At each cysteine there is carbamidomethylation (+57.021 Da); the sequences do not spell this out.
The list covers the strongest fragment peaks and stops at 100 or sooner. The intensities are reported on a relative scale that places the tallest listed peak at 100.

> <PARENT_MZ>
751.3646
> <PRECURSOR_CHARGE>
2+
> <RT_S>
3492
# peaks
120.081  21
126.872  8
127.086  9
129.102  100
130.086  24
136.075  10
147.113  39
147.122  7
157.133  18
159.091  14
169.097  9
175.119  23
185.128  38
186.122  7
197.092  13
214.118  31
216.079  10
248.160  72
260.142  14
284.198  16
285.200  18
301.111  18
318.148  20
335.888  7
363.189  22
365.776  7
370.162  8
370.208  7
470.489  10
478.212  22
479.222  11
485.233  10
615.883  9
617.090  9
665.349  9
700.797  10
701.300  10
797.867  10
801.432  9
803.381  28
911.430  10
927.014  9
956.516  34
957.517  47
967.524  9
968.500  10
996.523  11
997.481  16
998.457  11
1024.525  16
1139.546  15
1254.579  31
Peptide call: GDGWERPILN(+0.98)DTK
Estimated confidence: 0.99
Calculated monoisotopic mass: 1500.7209 Da
Precursor mass error: -4.1 ppm
Share of listed intensity explained: 42%
Bond coverage: 7 of 12
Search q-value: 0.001
Observed mass: 1500.715 Da
What each peak is:
129.102 y1-H2O
130.086 y1-NH3
147.113 y1
159.091 immonium W
248.160 y2
363.189 y3
478.212 y4
665.349 y11^2+
701.300 b6
801.432 y7
911.430 b8
996.523 a9
1024.525 b9
1139.546 b10
1254.579 b11

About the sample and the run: Recorded for this sample: organism: Clostridium kluyveri-dominated enrichment culture; material: cell pellet; medium: mineral medium. Digestion of the proteins employed trypsin. Instrument: Q Exactive; fragmentation: HCD.